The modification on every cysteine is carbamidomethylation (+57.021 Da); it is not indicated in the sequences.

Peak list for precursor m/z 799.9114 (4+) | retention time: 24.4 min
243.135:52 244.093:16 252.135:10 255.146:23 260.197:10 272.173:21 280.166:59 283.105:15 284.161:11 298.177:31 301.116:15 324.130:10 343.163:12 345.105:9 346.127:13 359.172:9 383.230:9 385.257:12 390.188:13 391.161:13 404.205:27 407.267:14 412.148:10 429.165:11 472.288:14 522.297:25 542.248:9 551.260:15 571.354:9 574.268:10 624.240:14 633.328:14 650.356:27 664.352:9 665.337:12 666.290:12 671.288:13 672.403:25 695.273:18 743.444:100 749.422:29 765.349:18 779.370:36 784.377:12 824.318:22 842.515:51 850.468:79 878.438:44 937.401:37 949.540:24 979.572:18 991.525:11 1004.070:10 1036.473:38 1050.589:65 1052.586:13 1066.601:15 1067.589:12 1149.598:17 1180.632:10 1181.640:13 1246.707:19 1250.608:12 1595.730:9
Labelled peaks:
* 260.197 = y2 +LK
* 407.267 = y3 +F
* 522.297 = y4 +D
* 650.356 = y5 +Q
* 749.422 = y6 +V
* 850.468 = y7 +T
* 949.540 = y8 +V
* 1050.589 = y9 +T
* 1246.707 = y11 +PV
* 243.135 = b2 +LE
* 633.328 = y5-NH3
* 671.288 = b6-H2O
* 784.377 = b7-H2O
* 280.166 = int. PVT-H2O
* 298.177 = int. PVT
* 301.116 = int. QGD
* 324.130 = int. AHD
* 343.163 = int. VQD
* 346.127 = int. ESE
* 391.161 = int. QDF
Candidate: LESEETIVLEAHDAQGDIPVTVTVQDFLK, highly likely
Modified residues: none | Formula: C141H226N34O50 | Bond coverage: 10 of 28 | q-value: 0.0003 | Stretches of unproven order: L1-E2, S3-I18, P19-V20, L28-K29

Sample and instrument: Protease for the digest: trypsin. These are HCD spectra acquired on Q Exactive.